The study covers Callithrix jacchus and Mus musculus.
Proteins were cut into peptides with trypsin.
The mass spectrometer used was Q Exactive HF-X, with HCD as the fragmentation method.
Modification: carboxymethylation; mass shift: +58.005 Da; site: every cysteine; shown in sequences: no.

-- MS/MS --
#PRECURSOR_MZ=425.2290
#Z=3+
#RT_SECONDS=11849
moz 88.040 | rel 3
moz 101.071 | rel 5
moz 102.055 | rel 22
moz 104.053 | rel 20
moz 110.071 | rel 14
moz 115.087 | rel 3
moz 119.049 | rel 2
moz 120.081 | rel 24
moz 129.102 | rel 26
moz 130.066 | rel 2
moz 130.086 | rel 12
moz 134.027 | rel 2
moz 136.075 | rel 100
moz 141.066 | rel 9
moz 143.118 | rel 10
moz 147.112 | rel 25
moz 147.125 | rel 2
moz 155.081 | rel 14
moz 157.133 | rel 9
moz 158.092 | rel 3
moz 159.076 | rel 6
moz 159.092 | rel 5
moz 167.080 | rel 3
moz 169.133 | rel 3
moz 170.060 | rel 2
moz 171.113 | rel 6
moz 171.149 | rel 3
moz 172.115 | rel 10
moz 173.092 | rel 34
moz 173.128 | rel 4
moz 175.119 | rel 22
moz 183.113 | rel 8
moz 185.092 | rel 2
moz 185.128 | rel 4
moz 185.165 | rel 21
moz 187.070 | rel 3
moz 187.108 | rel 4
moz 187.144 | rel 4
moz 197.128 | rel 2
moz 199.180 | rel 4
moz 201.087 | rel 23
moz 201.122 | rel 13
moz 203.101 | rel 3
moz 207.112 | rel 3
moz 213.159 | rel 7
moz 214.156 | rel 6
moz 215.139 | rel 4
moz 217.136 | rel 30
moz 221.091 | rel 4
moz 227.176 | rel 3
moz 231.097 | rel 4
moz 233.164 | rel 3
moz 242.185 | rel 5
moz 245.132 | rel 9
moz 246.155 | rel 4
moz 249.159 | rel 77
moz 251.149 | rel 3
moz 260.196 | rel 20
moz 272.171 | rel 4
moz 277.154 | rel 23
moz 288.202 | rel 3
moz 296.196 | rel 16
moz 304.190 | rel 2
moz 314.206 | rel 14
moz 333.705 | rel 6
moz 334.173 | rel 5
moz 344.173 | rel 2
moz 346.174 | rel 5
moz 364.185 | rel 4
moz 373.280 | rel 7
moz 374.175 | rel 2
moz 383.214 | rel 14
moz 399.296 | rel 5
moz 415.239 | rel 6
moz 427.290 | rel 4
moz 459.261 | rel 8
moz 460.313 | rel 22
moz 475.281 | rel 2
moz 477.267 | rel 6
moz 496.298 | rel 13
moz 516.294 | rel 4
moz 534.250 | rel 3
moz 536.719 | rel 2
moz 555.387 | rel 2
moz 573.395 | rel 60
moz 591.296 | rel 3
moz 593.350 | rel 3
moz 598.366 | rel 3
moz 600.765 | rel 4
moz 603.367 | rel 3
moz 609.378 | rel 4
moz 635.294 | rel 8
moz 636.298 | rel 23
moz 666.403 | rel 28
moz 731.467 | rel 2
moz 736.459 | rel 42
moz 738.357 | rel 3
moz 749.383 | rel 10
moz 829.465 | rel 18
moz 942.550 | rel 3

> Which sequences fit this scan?
AEMLYGLIHAR (prob. 99%)

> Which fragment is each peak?
102.055: imm(E), 104.053: imm(M), 110.071: imm(H), 136.075: imm(Y), 158.092: y1-NH3, 173.092: a2, 175.119: y1, 201.087: b2, 246.155: y2, 333.705: y6(2+), 334.173: internal LYG, 374.175: internal EML, 383.214: y3, 415.239: y7(2+), 496.298: y4, 609.378: y5, 666.403: y6, 829.465: y7, 942.550: y8